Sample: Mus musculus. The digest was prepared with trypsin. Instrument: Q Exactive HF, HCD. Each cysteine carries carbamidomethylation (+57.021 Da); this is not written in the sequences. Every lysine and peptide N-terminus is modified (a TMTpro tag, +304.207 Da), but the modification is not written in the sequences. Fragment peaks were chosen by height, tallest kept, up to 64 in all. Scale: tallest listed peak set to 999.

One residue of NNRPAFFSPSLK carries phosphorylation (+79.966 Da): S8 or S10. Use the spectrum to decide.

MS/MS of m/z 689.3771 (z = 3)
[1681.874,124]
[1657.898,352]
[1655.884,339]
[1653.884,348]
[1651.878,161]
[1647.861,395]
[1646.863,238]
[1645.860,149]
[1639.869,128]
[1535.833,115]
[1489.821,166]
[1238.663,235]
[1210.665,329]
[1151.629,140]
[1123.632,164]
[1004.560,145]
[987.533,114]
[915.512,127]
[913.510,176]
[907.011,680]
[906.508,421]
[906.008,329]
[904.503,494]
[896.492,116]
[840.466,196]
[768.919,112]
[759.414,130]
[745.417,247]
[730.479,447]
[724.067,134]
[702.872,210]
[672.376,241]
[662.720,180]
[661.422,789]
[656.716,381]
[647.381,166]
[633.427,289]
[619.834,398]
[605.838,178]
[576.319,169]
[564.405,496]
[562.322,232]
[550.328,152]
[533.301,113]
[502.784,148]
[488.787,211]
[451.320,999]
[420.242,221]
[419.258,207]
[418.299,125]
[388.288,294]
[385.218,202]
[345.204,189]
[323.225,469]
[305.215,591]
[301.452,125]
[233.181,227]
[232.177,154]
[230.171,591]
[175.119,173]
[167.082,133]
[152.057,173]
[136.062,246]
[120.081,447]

ion(s): b8++ at 619.834 and b8 at 1238.663 | fits: S10 | does not fit: S8. The site turns out to be S10: NNRPAFFSPS(+79.97)LK.

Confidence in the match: 99%
Matched peaks:
120.081  immonium F
305.215  whole tag
345.204  b3++
385.218  b4-NH3++
419.258  b1
420.242  b5-H2O++
451.320  y1
502.784  b6++
533.301  b2
564.405  y2
576.319  b7++
619.834  b8++
633.427  y3-H3PO4
656.716  precursor-H3PO4+++
672.376  b3-NH3
702.872  b10-H3PO4++
730.479  y4-H3PO4
759.414  b11-H3PO4++
840.466  b5-NH3
987.533  b6-NH3
1004.560  b6
1123.632  a7
1151.629  b7
1210.665  a8
1238.663  b8
1647.861  y11